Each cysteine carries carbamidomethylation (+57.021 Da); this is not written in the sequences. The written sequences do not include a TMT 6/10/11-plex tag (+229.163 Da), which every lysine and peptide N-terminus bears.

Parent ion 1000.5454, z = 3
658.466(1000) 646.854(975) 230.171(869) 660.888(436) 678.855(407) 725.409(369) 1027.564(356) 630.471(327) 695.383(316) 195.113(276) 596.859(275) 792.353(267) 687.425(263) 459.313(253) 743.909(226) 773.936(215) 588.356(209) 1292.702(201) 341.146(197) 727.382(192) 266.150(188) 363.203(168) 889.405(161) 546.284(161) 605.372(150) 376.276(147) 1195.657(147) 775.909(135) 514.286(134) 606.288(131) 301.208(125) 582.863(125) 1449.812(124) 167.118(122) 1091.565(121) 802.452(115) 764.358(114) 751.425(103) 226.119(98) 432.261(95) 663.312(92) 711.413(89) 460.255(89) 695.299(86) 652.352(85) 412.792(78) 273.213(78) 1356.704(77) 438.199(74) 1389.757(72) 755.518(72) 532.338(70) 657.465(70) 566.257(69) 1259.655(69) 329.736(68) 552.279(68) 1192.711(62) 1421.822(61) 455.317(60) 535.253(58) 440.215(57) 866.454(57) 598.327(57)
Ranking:
1) AKPPPGGEQEPPPPAPQDVEM(ox)K (prob. 99%)
Molecular formula: C125[13C]12H218N29[15N]3O40S
Calculated monoisotopic mass: 2998.6042 Da
Mass error: +3.4 ppm
Share of listed intensity explained: 88%
Backbone bonds with an ion: 15 of 21
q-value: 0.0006
Protein match: 26S proteasome non-ATPase regulatory subunit 3 (Psmd3, P14685)
Protein's organism: Mus musculus
Measured neutral mass: 2998.614 Da
Residues whose order the peaks leave open: P4-G7, P14-A15, P16-Q17, E20-M21
Peak assignments: y1 (376.276), y3 (652.352), y4 (751.425), y5 (866.454), y7 (1091.565), y7++ (546.284), y9 (1259.655), y10 (1356.704), y10++ (678.855), y11++ (727.382), y12++ (775.909), b1 (301.208), b2 (658.466), b2++ (329.736), b3 (755.518), b7++ (532.338), b8 (1192.711), b8++ (596.859), b9++ (660.888), b10 (1449.812), b10++ (725.409), b11++ (773.936), y2-CH4SO (459.313), y3-CH4SO (588.356), y4-CH4SO (687.425), y5-CH4SO (802.452), y7-CH4SO (1027.564), y7-CH4SO++ (514.286), y9-CH4SO (1195.657), y10-CH4SO (1292.702), y10-CH4SO++ (646.854), y11-CH4SO (1389.757), y11-CH4SO++ (695.383), y12-CH4SO++ (743.909), a1 (273.213), a2 (630.471), a10 (1421.822), internal PP-CO (167.118), internal PP (195.113), internal PQ (226.119), internal PPA (266.150), internal PQD (341.146), internal PPPA (363.203), internal PPGGE (438.199), internal PQDV (440.215), internal KP (455.317), internal PPPPA (460.255), internal PPPGGE (535.253), internal PPGGEQ (566.257), internal PPAPQD (606.288), intact tag (230.171)

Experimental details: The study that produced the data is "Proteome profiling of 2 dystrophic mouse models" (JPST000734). The biological material was derived from Mus musculus. Experimental condition: strain: C57BL/6 background; material: tibialis anterior muscle; health: mixed: healthy and Duchenne muscular dystrophy models; multiplexed genotypes: wild type, mdx, mdx52 (3 mice each); fraction: IEF fraction 48. The digest was prepared with trypsin. Data were collected with HCD fragmentation on Q Exactive.